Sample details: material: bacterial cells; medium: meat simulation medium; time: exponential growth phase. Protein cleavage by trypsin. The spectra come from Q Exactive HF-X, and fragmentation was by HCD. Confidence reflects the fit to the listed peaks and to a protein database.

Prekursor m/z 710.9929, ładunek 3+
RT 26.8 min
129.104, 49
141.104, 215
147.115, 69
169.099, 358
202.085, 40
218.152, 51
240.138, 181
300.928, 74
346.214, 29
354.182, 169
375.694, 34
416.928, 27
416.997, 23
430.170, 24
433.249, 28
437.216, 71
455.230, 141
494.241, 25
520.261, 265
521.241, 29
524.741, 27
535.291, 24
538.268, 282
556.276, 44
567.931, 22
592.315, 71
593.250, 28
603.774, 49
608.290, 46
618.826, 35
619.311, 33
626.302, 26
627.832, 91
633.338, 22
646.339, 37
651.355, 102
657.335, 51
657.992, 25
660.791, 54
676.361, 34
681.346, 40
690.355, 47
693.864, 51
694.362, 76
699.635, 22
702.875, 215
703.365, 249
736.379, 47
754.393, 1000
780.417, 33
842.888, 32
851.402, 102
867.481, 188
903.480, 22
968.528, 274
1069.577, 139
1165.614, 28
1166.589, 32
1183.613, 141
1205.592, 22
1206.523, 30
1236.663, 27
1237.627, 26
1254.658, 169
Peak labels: 375.694 = y_7++ | 1206.523 = y_11 | 603.774 = y_11++ | 660.791 = y_12++ | 851.402 = y_16++ | 202.085 = b_2 | 430.170 = b_4 | 842.888 = y_16-NH3++
Best hit: SNNNPNGLNPEDN[Deamidated]GKTDSSR, 0.40